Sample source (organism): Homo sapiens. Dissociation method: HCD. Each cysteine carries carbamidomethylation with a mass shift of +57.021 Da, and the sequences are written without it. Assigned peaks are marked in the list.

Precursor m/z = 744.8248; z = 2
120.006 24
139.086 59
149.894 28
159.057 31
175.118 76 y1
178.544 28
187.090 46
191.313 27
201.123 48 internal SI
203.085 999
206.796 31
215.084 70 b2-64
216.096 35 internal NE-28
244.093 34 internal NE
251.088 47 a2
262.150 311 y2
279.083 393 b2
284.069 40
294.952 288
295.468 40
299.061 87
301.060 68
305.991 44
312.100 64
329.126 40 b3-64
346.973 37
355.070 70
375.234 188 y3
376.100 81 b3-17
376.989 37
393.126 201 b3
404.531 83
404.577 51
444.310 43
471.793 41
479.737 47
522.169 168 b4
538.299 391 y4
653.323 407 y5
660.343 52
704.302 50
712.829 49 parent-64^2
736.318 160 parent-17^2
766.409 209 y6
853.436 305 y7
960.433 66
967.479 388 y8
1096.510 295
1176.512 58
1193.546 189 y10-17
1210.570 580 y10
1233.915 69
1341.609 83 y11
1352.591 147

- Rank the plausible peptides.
  M[+15.9949]MNENSIDYISR
Estimated confidence: 90%
Could also be: MM[+15.9949]NENSIDYISR (5%)
Same sequence; the site is what is uncertain.

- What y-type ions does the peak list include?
  y1, y2, y3, y4, y5, y6, y7, y8, y10 and y11.

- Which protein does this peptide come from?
  Protein cramped-like (CRAMP1, Q96RY5), residues 1224 to 1235.

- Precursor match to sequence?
  Calc. m/z 744.8265, error -2.3 ppm.